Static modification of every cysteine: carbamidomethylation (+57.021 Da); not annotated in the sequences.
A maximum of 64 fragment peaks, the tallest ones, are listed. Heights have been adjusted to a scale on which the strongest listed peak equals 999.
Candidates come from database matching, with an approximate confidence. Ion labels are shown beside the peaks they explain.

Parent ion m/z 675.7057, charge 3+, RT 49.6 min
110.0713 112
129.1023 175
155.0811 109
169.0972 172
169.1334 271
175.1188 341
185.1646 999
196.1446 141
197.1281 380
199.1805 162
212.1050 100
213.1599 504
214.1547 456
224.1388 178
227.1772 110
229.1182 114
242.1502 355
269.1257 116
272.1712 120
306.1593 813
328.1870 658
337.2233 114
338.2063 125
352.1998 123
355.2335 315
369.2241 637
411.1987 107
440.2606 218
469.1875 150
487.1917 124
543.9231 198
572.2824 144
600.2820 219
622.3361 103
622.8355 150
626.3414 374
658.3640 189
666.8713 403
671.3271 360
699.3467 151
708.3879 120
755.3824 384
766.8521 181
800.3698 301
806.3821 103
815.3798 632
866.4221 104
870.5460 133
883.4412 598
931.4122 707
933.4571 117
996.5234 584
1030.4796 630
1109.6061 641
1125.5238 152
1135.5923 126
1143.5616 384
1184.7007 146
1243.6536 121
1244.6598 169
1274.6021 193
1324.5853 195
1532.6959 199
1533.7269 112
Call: no confident match
Measured neutral mass: 2024.095 Da

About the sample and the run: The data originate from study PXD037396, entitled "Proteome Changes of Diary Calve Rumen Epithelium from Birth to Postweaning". The sample was sourced from Bos taurus. Conditions of this sample: strain: Holstein; material: rumen epithelium. Proteolysis was carried out with trypsin. The peptide ions were fragmented by HCD; the mass spectrometer was Q Exactive HF.